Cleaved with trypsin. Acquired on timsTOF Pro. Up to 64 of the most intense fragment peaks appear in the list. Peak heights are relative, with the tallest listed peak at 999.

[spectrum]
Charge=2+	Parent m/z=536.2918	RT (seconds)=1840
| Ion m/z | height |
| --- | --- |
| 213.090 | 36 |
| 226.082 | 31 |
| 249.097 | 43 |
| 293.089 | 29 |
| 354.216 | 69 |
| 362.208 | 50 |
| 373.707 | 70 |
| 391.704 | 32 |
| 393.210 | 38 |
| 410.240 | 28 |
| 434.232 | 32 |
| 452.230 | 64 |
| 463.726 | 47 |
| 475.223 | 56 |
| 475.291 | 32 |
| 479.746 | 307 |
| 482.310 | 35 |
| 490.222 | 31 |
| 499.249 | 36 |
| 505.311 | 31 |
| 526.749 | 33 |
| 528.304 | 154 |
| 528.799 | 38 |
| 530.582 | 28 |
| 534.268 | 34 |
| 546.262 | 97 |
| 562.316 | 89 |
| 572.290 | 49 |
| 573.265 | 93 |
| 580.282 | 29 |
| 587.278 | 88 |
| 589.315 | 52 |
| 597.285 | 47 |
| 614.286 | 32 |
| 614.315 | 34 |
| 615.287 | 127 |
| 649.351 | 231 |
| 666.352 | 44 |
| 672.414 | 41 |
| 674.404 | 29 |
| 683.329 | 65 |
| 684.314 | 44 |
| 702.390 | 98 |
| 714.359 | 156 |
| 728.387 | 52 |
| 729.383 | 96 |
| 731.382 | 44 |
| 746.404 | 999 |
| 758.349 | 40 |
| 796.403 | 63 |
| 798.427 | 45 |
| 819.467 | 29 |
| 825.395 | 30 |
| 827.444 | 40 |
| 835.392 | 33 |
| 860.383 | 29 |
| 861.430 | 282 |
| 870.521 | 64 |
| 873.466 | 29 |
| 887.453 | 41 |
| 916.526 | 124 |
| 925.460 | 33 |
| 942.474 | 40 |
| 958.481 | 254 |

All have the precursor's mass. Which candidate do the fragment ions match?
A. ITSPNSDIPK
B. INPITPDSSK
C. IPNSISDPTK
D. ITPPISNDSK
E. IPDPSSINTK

(E)
The number of matched b and y ions is 3 for A, 3 for B, 4 for C, 3 for D and 11 for E.

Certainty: 99%
Peak labels: 362.208 y3 | 373.707 y7^2 | 475.291 y4 | 479.746 y9^2 | 499.249 internal PSSIN | 562.316 y5 | 597.285 b6 | 649.351 y6 | 728.387 y7-18 | 729.383 y7-17 | 746.404 y7 | 861.430 y8 | 925.460 b9 | 958.481 y9